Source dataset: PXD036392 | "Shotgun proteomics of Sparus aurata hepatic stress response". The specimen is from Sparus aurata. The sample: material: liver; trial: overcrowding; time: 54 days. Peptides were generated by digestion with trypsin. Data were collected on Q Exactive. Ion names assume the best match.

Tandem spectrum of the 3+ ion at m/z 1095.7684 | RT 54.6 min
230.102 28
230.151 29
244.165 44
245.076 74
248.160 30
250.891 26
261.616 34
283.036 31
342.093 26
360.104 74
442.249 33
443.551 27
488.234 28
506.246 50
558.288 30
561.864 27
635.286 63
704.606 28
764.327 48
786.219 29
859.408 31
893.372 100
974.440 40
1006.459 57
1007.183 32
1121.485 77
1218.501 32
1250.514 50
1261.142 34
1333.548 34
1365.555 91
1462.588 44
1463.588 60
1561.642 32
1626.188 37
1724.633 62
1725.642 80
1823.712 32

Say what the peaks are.
ion	m/z
b2	230.151
DE internal	245.076
y2	248.160
DED-H2O internal	342.093
DED internal	360.104
y4-H2O	488.234
y4	506.246
b5	558.288
y5	635.286
y6	764.327
b8	859.408
y7	893.372
b9	974.440
y8	1006.459
y9	1121.485
b11	1218.501
y10	1250.514
b12	1333.548
y11	1365.555
b13	1462.588
b13 13C	1463.588
b14	1561.642
y14	1724.633
y14 13C	1725.642
y15	1823.712

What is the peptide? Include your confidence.
1. TKEQATEADEDDEVDDEDEDLEEEEETK 99%

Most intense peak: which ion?
The signal at m/z 893.372 corresponds to y7, namely the last 7 residues (EEEEETK), charge 1+.

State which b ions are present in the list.
b2, b5, b8, b9, b11, b12, b13 and b14.

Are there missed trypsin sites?
1; cleavage was missed after K2.